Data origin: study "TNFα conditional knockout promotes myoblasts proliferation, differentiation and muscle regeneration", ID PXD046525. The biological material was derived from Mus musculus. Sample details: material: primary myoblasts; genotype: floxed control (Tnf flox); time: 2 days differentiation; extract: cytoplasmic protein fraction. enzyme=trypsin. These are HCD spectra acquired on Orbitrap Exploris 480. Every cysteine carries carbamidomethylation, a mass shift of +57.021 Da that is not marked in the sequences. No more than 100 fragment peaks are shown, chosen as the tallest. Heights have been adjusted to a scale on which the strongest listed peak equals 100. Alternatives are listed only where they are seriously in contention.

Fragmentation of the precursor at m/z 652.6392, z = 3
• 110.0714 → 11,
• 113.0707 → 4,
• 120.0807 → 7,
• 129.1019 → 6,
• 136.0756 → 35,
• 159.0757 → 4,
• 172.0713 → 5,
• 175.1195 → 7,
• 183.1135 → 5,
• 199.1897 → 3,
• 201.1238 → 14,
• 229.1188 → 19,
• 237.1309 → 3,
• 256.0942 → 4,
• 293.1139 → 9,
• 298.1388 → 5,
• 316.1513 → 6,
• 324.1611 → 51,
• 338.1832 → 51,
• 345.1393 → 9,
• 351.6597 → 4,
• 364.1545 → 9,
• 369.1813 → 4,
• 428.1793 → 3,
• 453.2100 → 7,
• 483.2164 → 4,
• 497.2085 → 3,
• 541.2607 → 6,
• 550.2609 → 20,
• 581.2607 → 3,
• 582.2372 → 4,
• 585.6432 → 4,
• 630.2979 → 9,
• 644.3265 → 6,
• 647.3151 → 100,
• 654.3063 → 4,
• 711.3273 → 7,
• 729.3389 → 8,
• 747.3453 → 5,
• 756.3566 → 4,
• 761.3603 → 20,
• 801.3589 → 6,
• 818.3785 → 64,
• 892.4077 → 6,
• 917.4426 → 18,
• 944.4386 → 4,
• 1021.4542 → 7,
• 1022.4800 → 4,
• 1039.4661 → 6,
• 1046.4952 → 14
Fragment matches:
647.3151: y5
818.3785: y7
324.1611: y5^2+
338.1832: y2
136.0756: imm. Y
761.3603: y6
550.2609: y4
229.1188: b2
917.4426: y8
201.1238: a2
1046.4952: y9
293.1139: internal YE
345.1393: internal DSAA
729.3389: b8-H2O
1021.4542: b10-H2O
175.1195: y1
453.2100: y3
892.4077: b9-H2O
1039.4661: b10
316.1513: b3
541.2607: b6-H2O
801.3589: y7-NH3
747.3453: b8
172.0713: internal GN
298.1388: b3-H2O
369.1813: b4-H2O
159.0757: internal SA
Plausible peptides:
1. IDSAATSTYEVGNPPDYR	confident, 99%
Modifications: none; Elemental formula: C84H126N22O32; Bond coverage: 12 of 17; Protein's organism: Mus musculus